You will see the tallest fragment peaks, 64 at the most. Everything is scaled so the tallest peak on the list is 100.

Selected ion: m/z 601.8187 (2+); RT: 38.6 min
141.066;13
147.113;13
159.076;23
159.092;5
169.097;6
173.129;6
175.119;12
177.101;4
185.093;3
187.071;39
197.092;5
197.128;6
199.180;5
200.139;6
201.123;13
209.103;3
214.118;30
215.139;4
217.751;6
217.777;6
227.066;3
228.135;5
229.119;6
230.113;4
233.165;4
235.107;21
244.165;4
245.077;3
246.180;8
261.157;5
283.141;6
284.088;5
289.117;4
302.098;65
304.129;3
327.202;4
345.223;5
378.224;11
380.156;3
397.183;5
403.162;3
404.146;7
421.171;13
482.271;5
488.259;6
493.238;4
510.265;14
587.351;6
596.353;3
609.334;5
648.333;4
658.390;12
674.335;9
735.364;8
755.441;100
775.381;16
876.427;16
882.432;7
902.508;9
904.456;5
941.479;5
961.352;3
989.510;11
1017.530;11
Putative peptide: VNLTTWNQAR - very strong, 99%
Mods: none | Molecular formula: C52H83N17O16 | Monoisotopic mass: 1201.6204 Da | Protein's organism: Bos taurus | Neutral mass: 1201.623 Da | Order not fixed by the main ion series: V1-N2, N7-A9
Fragment matches: 175.119: y1, 488.259: y4, 674.335: y5, 775.381: y6, 876.427: y7, 989.510: y8, 214.118: b2, 327.202: b3, 197.092: b2-NH3, 159.092: immonium W

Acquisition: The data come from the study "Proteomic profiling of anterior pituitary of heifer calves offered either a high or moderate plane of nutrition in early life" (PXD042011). This sample is of Bos taurus origin. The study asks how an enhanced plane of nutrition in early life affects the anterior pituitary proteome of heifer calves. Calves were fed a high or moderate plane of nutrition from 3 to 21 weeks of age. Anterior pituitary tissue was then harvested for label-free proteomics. Experimental condition: material: anterior pituitary; time: 21 weeks of age. The proteins underwent trypsin digestion. Mass spectrometer Q Exactive HF, fragmentation HCD.